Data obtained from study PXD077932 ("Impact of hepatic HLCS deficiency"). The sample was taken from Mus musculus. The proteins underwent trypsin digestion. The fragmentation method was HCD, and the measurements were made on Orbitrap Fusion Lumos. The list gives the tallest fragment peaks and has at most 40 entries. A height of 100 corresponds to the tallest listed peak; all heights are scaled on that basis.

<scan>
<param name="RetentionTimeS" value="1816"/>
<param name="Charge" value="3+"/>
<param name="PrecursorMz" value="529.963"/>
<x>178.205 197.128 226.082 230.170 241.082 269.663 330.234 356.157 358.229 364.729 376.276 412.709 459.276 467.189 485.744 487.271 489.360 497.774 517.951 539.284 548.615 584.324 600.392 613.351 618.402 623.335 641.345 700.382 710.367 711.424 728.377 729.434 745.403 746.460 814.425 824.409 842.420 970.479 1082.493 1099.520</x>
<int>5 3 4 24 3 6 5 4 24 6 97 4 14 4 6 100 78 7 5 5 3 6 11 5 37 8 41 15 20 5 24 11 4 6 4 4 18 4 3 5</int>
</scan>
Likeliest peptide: [TMT6plex]-QEPGSNQEIK[TMT6plex]
Chance of being right: 99%
Could also be: n/a
PTMs: a TMT 6/10/11-plex tag on the N-terminus and a TMT 6/10/11-plex tag on K10
Molecular formula: C62[13C]8H116N16[15N]2O23
Matched intensity: 90%
Bond coverage: 9 of 9
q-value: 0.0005
Measured neutral mass: 1586.867 Da
Order not shown by the fragments: none
Assigned peaks:
230.170: cleaved tag
330.234: a1
356.157: internal PGSN
358.229: b1
364.729: y4-H2O++
376.276: y1
459.276: a2
487.271: b2
489.360: y2
584.324: b3
600.392: y3-H2O
613.351: a4
618.402: y3
623.335: b4-H2O
641.345: b4
700.382: a5
710.367: b5-H2O
728.377: b5
729.434: y4-NH3
746.460: y4
814.425: a6
824.409: b6-H2O
842.420: b6
970.479: b7
1082.493: b8-NH3
1099.520: b8